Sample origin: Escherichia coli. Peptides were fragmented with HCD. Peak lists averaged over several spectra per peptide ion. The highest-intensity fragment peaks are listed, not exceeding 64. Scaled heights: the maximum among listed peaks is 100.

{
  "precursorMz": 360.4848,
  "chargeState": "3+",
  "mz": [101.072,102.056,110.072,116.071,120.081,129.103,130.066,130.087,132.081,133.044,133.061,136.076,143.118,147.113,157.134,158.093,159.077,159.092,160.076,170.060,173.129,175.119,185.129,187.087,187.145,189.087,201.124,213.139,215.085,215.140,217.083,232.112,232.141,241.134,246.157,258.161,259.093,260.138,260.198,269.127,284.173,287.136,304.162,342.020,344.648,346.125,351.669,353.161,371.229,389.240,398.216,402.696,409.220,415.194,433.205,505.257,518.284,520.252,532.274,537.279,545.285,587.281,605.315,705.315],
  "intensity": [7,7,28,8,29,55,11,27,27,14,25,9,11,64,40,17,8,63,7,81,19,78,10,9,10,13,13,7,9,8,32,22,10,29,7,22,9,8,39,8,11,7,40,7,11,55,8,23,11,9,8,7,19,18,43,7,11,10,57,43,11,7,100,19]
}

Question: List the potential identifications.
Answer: DC[+57.0215]VC[+57.0215]FNHK
Chance of being right: 99%

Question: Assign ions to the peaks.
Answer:
m/z 110.07: immonium H
m/z 120.08: immonium F
m/z 129.10: y1-H2O
m/z 130.09: y1-NH3
m/z 133.04: immonium C(cam)
m/z 147.11: y1
m/z 284.17: y2
m/z 344.65: y5-NH3²⁺
m/z 353.16: y5²⁺
m/z 398.22: y3
m/z 402.70: y6²⁺
m/z 545.29: y4
m/z 705.32: y5

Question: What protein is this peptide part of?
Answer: Glycogen debranching enzyme (glgX, P15067), residues 449 to 456.

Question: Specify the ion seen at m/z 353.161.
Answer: That's y5²⁺ at m/z 353.161, in other words the last 5 residues (CFNHK), charge 2+.